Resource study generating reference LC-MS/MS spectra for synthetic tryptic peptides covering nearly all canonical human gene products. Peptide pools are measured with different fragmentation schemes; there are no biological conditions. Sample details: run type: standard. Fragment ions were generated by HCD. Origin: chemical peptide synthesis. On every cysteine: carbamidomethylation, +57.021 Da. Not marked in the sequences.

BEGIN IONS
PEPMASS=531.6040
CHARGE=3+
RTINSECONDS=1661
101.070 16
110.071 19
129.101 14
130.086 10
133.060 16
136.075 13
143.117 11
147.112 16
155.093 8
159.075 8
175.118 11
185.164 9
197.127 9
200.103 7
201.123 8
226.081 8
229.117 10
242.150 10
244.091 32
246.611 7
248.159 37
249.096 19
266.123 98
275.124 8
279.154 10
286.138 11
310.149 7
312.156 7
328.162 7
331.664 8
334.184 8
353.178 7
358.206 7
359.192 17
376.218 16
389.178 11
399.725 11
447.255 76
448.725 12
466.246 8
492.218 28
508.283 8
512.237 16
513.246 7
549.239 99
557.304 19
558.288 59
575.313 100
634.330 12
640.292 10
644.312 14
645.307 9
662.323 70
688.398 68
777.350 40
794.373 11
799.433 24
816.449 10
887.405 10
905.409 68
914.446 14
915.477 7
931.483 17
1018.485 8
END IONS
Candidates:
1) HQPEGLDQLQAQTK	0.99
Modifications: none
Chemical formula: C67H109N21O24
Mass error: -3.3 ppm
Backbone bonds with an ion: 11 of 13
Neutral mass: 1591.790 Da
Order taken from the database: H1-Q2, P3-E4
Fragment annotation: [(147.112, "y_1"), (248.159, "y_2"), (376.218, "y_3"), (447.255, "y_4"), (575.313, "y_5"), (688.398, "y_6"), (816.449, "y_7"), (931.483, "y_8"), (466.246, "y_8++"), (266.123, "b_2"), (492.218, "b_4"), (246.611, "b_4++"), (549.239, "b_5"), (275.124, "b_5++"), (662.323, "b_6"), (331.664, "b_6++"), (777.350, "b_7"), (389.178, "b_7++"), (905.409, "b_8"), (1018.485, "b_9"), (129.101, "y_1-H2O"), (130.086, "y_1-NH3"), (358.206, "y_3-H2O"), (359.192, "y_3-NH3"), (557.304, "y_5-H2O"), (558.288, "y_5-NH3"), (279.154, "y_5-H2O++"), (799.433, "y_7-NH3"), (399.725, "y_7-H2O++"), (914.446, "y_8-NH3"), (249.096, "b_2-NH3"), (644.312, "b_6-H2O"), (887.405, "b_8-H2O"), (634.330, "a_6"), (200.103, "internal-QA"), (201.123, "internal-LD-CO"), (229.117, "internal-LD"), (242.150, "internal-QL"), (244.091, "internal-DQ"), (286.138, "internal-GLD"), (328.162, "internal-QAQ"), (512.237, "internal-PEGLD"), (640.292, "internal-PEGLDQ"), (101.070, "Imm-Q"), (110.071, "Imm-H")]